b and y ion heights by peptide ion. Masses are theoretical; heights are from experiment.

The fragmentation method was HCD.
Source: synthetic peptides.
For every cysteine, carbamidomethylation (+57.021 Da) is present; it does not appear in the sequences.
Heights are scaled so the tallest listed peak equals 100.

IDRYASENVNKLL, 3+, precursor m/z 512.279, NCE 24
132.102 65 y1
229.118 5 b2
245.186 12 y2
293.700 10 y5^2
310.164 6 b5^2
350.721 13 y6^2
353.680 11 b6^2
373.281 15 y3
385.219 4 b3
415.243 2 y7^2
418.201 23 b7^2
458.759 1 y8^2
475.222 43 b8^2
487.324 100 y4
524.757 17 b9^2
548.283 6 b4
581.778 6 b10^2
586.392 35 y5
619.320 41 b5
645.826 27 b11^2
653.859 7 y11^2
700.435 52 y6
702.367 90 b12^2
706.352 36 b6
711.373 27 y12^2
829.478 6 y7
835.394 42 b7
916.510 4 y8
949.437 50 b8
1048.506 9 b9
1162.549 9 b10
1290.644 2 b11

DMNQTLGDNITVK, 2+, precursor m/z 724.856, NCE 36
147.113 46 y1
246.181 24 y2
247.075 44 b2
347.229 64 y3
361.118 25 b3
460.313 11 y4
489.176 7 b4
574.356 27 y5
590.224 6 b5
689.383 17 y6
746.404 100 y7
859.488 59 y8
960.536 58 y9
1088.595 8 y10
1202.638 5 y11

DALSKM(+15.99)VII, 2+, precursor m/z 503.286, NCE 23
132.102 70 y1
187.071 39 b2
245.186 38 y2
300.155 19 b3
331.663 15 b6^2
381.197 28 b7^2
410.254 32 y7^2
437.739 16 b8^2
662.318 16 b6
706.417 51 y6
761.386 100 b7
819.501 17 y7
874.470 66 b8

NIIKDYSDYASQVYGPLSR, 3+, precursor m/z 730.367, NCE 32
175.119 7 y1
228.134 19 b2
236.648 2 y4^2
262.151 3 y2
341.218 6 b3
346.690 1 y6^2
472.288 14 y4
475.235 3 b8^2
529.309 48 y5
556.767 5 b9^2
584.340 3 b5
592.285 4 b10^2
635.801 4 b11^2
692.373 100 y6
747.404 4 b6
749.365 2 b13^2
791.441 34 y7
834.436 2 b7
919.500 10 y8
949.463 30 b8
1006.532 13 y9
1077.569 4 y10
1112.526 9 b9
1183.563 4 b10
1270.595 2 b11
1398.654 2 b12

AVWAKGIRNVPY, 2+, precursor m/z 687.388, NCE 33
171.113 12 b2
182.081 5 y1
279.134 100 y2
357.192 36 b3
378.202 2 y3
428.229 17 b4
441.769 1 b8^2
473.777 12 y8^2
498.791 10 b9^2
509.296 11 y9^2
548.325 15 b10^2
556.324 1 b5
596.851 6 b11^2
602.335 54 y10^2
613.346 4 b6
648.346 11 y5
651.870 6 y11^2
726.430 1 b7
761.430 10 y6
818.452 91 y7
882.531 3 b8
946.547 60 y8
996.574 10 b9
1017.584 58 y9
1095.642 34 b10
1203.663 20 y10